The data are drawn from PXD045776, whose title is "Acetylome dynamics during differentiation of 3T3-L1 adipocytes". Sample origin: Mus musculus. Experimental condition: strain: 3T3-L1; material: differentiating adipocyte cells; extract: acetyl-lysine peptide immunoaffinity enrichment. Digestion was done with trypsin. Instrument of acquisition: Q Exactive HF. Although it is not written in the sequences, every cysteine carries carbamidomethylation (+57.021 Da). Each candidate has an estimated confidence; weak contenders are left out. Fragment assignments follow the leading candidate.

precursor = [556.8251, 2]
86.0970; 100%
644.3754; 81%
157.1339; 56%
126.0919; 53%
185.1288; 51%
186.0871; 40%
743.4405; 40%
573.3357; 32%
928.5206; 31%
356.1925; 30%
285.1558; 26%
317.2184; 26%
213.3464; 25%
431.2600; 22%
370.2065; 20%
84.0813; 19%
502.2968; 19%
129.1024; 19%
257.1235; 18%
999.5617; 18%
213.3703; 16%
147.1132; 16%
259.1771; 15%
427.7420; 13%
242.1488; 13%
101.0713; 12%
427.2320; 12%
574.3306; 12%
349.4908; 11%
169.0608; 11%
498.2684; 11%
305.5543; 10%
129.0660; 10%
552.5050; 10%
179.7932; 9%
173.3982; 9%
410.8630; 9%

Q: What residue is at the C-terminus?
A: K (lysine).

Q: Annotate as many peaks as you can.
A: 147.1132 = y1 +K, 317.2184 = y2 +K[+42.0106], 431.2600 = y3 +N, 502.2968 = y4 +A, 573.3357 = y5 +A, 644.3754 = y6 +A, 743.4405 = y7 +V, 928.5206 = y9 +GQ, 999.5617 = y10 +A, 185.1288 = b2 +IA, 242.1488 = b3 +G, 370.2065 = b4 +Q, 129.1024 = y1-18, 427.7420 = y8-17^2+, 157.1339 = a2, 129.0660 = internal AG, 186.0871 = internal GQ, 257.1235 = internal AGQ, 285.1558 = internal NK[+42.0106], 356.1925 = internal ANK[+42.0106], 427.2320 = internal AANK[+42.0106], 84.0813 = immonium K-17, 86.0970 = immonium L/I, 101.0713 = immonium Q, 126.0919 = immonium K(ac)-17

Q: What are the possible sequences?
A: IAGQVAAANK[+42.0106]K
Conf.: 0.99

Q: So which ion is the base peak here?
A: m/z 86.0970 is immonium L/I: the immonium ion of leucine or isoleucine.

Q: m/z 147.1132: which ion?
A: m/z 147.1132, ion y1, the last residue (K), charge 1+.

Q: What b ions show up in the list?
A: b2, b3 and b4.

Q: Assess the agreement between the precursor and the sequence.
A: The expected m/z is 556.8248, making the error +0.6 ppm.